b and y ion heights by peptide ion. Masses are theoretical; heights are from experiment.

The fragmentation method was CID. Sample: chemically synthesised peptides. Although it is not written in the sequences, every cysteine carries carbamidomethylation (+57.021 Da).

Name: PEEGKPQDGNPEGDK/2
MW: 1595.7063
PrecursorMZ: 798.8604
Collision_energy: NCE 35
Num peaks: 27
227.103 10 b2
319.161 50 y3
356.145 100 b3
413.167 60 b4
528.733 20 y10++
541.262 270 b5
545.257 150 y5
592.781 10 y11++
621.291 40 y12++
638.314 10 b6
659.299 20 y6
685.813 140 y13++
716.321 410 y7
725.808 180 b14++
750.334 30 y14++
766.373 40 b7
831.348 60 y8
881.400 320 b8
938.421 20 b9
1052.464 150 b10
1056.459 999 y10
1184.554 20 y11
1241.576 80 y12
1278.560 70 b12
1335.581 10 b13
1370.618 20 y13
1450.608 30 b14

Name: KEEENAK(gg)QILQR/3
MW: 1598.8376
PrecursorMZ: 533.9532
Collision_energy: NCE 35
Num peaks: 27
175.119 140 y1
258.145 30 b2
265.176 10 y4++
303.178 300 y2
315.640 10 b5++
329.206 40 y5++
351.159 30 b6++
387.187 40 b3
416.262 999 y3
450.275 280 y6++
472.228 380 b7++
485.793 160 y7++
516.230 150 b4
529.346 430 y4
542.815 10 y8++
592.799 380 b9++
607.336 30 y9++
630.273 120 b5
649.341 180 b10++
657.404 889 y5
671.857 70 y10++
701.310 370 b6
713.370 210 b11++
736.379 440 y11++
899.542 40 y6
943.448 70 b7
1071.506 20 b8

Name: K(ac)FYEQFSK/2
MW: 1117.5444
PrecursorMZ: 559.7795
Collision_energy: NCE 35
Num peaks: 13
234.145 60 y2
318.181 270 b2
381.213 90 y3
481.245 150 b3
486.727 10 b7++
509.272 110 y4
610.287 50 b4
638.314 210 y5
738.346 50 b5
801.378 999 y6
885.414 60 b6
948.446 110 y7
972.446 60 b7

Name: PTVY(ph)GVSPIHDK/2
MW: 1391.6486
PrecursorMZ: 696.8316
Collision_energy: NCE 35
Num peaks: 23
262.140 170 y2
298.176 100 b3
398.222 20 y7++
399.199 420 y3
426.732 80 y8++
512.283 100 y4
541.206 500 b4
548.247 130 y9++
566.265 130 b10++
598.227 819 b5
609.336 999 y5
623.779 430 b11++
648.305 470 y11++
784.328 310 b7
795.436 170 y7
852.457 709 y8
881.380 10 b8
994.465 200 b9
1095.487 679 y9
1131.523 200 b10
1194.555 280 y10
1246.550 180 b11
1295.603 50 y11

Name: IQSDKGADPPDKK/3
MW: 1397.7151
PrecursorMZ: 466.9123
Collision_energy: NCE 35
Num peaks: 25
147.113 40 y1
242.150 170 b2
275.208 280 y2
292.674 549 y5++
329.182 10 b3
350.685 20 b7++
390.235 30 y3
408.198 270 b8++
444.209 20 b4
456.725 40 b9++
478.264 60 y9++
487.287 50 y4
505.251 10 b10++
535.777 20 y10++
562.765 460 b11++
572.304 40 b5
579.293 999 y11++
584.340 370 y5
626.812 50 b12++
629.325 20 b6
643.323 110 y12++
699.367 10 y6
700.362 20 b7
815.389 430 b8
827.426 10 y8

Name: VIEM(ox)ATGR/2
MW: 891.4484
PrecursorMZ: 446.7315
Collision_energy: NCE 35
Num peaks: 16
175.119 190 y1
213.160 341 b2
232.140 126 y2
276.134 25 y5++
333.188 152 y3
340.655 417 y6++
342.202 89 b3
397.197 190 y7++
404.225 316 y4
489.238 51 b4
551.261 190 y5
560.275 89 b5
661.323 51 b6
680.303 999 y6
718.344 51 b7
793.387 38 y7